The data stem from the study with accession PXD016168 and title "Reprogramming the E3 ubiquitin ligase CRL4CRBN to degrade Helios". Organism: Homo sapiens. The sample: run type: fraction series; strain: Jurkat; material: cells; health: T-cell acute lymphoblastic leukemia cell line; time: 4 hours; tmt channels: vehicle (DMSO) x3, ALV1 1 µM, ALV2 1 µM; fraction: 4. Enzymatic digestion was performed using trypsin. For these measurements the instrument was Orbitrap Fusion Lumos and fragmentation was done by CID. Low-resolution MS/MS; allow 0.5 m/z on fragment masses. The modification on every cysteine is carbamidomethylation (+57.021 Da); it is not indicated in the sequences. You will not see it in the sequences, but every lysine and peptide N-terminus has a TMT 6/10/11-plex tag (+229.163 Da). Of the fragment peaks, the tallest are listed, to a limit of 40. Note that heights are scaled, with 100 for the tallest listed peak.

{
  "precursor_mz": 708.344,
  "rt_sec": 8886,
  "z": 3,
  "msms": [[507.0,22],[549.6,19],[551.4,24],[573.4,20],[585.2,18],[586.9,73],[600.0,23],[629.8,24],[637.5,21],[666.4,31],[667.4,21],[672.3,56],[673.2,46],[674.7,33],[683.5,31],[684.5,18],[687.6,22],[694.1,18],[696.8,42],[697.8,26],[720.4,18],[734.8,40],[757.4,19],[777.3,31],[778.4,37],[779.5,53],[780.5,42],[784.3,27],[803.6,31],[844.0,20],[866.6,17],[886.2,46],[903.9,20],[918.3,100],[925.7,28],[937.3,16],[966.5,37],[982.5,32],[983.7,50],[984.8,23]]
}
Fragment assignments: y9²⁺ 549.6 | b4 666.4 | y6 or y12-H2O²⁺ 720.4 | y7 777.3 | b5 779.5 | b6 866.6 | b14²⁺ 925.7 | y8 937.3
Sequences that fit: {"LPLLLSCCCGDDESVR": "90%"}
Formula: C84[13C]4H148N23[15N]O30S3; Share of listed intensity explained: 17%; Bonds covered: 7 of 15; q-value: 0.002; Protein match: Integrator complex subunit 1 (INTS1, Q8N201); Species: Homo sapiens; Residues the ladder does not order: L1-L4, G10-S14, V15-R16